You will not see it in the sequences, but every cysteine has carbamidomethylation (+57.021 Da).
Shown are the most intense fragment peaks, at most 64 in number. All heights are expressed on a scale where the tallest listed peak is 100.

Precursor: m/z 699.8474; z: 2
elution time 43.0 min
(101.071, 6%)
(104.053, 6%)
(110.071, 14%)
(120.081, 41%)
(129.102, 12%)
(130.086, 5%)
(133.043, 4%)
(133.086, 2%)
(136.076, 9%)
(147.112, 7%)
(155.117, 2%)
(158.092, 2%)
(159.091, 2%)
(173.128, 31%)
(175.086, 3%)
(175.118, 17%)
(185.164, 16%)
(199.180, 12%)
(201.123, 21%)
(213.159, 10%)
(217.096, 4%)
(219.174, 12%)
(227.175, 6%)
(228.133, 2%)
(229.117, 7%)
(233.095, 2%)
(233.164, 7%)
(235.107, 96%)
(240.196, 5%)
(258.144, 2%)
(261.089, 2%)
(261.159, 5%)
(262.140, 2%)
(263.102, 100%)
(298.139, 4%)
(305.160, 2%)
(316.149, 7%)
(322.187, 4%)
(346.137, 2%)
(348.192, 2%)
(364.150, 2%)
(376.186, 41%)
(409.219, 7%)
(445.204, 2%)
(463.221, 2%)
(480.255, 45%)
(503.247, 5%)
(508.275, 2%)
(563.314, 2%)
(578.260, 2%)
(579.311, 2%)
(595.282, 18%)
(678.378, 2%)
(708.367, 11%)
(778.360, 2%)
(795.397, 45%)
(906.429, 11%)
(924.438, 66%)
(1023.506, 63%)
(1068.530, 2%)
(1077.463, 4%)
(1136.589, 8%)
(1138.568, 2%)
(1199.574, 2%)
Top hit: DFIVESLDASFR
Chance of being right: 0.99
Modifications: none | Chemical formula: C63H95N15O21 | Theoretical neutral mass: 1397.6827 Da | Protein: Translocon-associated protein subunit alpha (SSR1, P43307) | Species: Homo sapiens
Fragment ions:
(101.071, 6%) <unassigned>
(104.053, 6%) <unassigned>
(110.071, 14%) <unassigned>
(120.081, 41%) <imm F>
(129.102, 12%) <unassigned>
(130.086, 5%) <unassigned>
(133.043, 4%) <unassigned>
(133.086, 2%) <unassigned>
(136.076, 9%) <unassigned>
(147.112, 7%) <unassigned>
(155.117, 2%) <unassigned>
(158.092, 2%) <y1-NH3>
(159.091, 2%) <unassigned>
(173.128, 31%) <internal SL-CO>
(175.086, 3%) <unassigned>
(175.118, 17%) <y1>
(185.164, 16%) <internal IV-CO>
(199.180, 12%) <unassigned>
(201.123, 21%) <internal SL>
(213.159, 10%) <internal IV>
(217.096, 4%) <unassigned>
(219.174, 12%) <unassigned>
(227.175, 6%) <unassigned>
(228.133, 2%) <unassigned>
(229.117, 7%) <internal VE>
(233.095, 2%) <unassigned>
(233.164, 7%) <internal FI-CO>
(235.107, 96%) <a2>
(240.196, 5%) <unassigned>
(258.144, 2%) <unassigned>
(261.089, 2%) <unassigned>
(261.159, 5%) <internal FI>
(262.140, 2%) <unassigned>
(263.102, 100%) <b2>
(298.139, 4%) <internal VES-H2O>
(305.160, 2%) <y2-NH3>
(316.149, 7%) <internal VES>
(322.187, 4%) <y2>
(346.137, 2%) <unassigned>
(348.192, 2%) <a3>
(364.150, 2%) <unassigned>
(376.186, 41%) <b3>
(409.219, 7%) <y3>
(445.204, 2%) <unassigned>
(463.221, 2%) <unassigned>
(480.255, 45%) <y4>
(503.247, 5%) <unassigned>
(508.275, 2%) <unassigned>
(563.314, 2%) <unassigned>
(578.260, 2%) <y5-NH3>
(579.311, 2%) <unassigned>
(595.282, 18%) <y5>
(678.378, 2%) <unassigned>
(708.367, 11%) <y6>
(778.360, 2%) <unassigned>
(795.397, 45%) <y7>
(906.429, 11%) <y8-H2O>
(924.438, 66%) <y8>
(1023.506, 63%) <y9>
(1068.530, 2%) <unassigned>
(1077.463, 4%) <unassigned>
(1136.589, 8%) <y10>
(1138.568, 2%) <unassigned>
(1199.574, 2%) <unassigned>

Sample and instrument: The biological material was derived from Homo sapiens. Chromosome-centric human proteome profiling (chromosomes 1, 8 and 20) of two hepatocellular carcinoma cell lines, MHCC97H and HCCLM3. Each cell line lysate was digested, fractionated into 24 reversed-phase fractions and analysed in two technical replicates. The sample: run type: fraction series; strain: MHCC97H; material: cells; health: hepatocellular carcinoma; method: Q Exactive, data-dependent LC-MS/MS. Note that fragmentation was by HCD.